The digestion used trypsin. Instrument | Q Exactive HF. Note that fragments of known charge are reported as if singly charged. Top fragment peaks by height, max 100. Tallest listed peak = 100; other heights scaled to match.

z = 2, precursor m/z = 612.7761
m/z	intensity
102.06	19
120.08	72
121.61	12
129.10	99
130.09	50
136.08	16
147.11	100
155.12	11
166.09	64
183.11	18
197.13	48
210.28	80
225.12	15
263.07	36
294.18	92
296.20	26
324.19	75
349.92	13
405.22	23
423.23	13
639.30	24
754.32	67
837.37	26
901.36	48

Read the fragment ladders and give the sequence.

Converting the precursor at m/z 612.7761 (2+) to neutral mass gives 1223.538 Da.

y series, read from the C-terminus, beginning at water plus a proton (19.018):
y1 147.11: +128.09 = K
y2 294.18: +147.07 = F
y3 423.23: +129.05 = E
y5 639.30: +216.07 = a mass that would fit D + T, or E + S
y6 754.32: +115.02 = D
y7 901.36: +147.04 = M(+15.99)
Last y ion to whole peptide (MH+): 323.18 = a gap, left open

The b series goes from the N-terminus, and its starting value is a proton (1.007):
b(n) 225.12: +224.11 = a gap, left open
b(n) 324.19: +99.07 = V

That gives <gap 224.11>VM[Oxidation]D<gap 216.07>EFK; these steps do not settle the rest.

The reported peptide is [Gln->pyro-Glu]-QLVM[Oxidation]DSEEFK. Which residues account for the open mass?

[Gln->pyro-Glu]-QL accounts for the 224.11 gap (calc. 224.116).
SE accounts for the 216.07 gap (calc. 216.075).
Total: 1223.538 Da calculated, 1223.538 Da from the precursor.

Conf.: 99%
Identified fragments:
147.11 y1+
294.18 y2+
423.23 y3+
639.30 y5+
754.32 y6+
901.36 y7+
225.12 b2+
324.19 b3+
129.10 y1-H2O+
130.09 y1-NH3+
405.22 y3-H2O+
837.37 y7-CH4SO+
197.13 a2+
296.20 a3+
263.07 int M[Oxidation]D
102.06 E immonium
120.08 F immonium